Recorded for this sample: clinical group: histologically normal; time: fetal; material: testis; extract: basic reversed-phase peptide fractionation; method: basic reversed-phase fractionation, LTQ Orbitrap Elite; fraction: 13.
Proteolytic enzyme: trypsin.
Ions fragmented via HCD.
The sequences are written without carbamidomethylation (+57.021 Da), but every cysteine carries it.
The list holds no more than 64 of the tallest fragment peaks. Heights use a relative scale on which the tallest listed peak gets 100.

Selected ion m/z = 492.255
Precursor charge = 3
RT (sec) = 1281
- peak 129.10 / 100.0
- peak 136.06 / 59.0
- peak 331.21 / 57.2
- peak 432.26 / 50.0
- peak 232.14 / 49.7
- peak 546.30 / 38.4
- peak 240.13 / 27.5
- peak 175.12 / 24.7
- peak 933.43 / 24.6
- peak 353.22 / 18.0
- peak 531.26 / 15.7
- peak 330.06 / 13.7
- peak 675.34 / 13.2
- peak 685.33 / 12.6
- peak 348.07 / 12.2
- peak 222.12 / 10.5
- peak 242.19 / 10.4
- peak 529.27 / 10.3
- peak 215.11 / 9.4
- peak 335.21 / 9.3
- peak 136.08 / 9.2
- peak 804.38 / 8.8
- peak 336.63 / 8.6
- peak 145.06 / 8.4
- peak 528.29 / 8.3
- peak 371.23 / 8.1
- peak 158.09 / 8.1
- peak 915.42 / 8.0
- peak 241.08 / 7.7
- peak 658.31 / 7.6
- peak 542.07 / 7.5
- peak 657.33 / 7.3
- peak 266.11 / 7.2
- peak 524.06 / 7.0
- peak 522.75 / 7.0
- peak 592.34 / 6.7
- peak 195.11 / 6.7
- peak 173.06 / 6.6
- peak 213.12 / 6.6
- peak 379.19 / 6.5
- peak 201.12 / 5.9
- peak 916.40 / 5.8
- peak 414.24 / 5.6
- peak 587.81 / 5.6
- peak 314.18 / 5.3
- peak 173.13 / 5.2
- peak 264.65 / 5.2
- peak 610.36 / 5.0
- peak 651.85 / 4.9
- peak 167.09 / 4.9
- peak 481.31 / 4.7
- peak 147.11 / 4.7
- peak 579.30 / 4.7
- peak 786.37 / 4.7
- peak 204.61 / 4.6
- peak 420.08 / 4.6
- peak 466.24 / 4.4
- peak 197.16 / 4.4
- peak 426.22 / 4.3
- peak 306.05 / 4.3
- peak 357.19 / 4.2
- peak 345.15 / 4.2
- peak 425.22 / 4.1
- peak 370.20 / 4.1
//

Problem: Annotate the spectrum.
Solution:
175.12	y1
232.14	y2
331.21	y3
432.26	y4
546.30	y5
675.34	y6
804.38	y7
933.43	y8
531.26	y9 2+
587.81	y10 2+
651.85	y11 2+
173.06	b1
414.24	b3
158.09	y1-NH3
215.11	y2-NH3
314.18	y3-NH3
528.29	y5-H2O
529.27	y5-NH3
264.65	y5-H2O 2+
657.33	y6-H2O
658.31	y6-NH3
786.37	y7-H2O
915.42	y8-H2O
916.40	y8-NH3
522.75	y9-NH3 2+
579.30	y10-NH3 2+
145.06	a1
173.13	int TV-CO
201.12	int TV
242.19	int KL
353.22	int LKE-H2O
371.23	int LKE

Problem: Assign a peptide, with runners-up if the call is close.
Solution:
1. (+43.01)-EKLKEEENTVGR	0.99

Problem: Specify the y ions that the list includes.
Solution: y1, y2, y3, y4, y5, y6, y7, y8, y9, y10 and y11.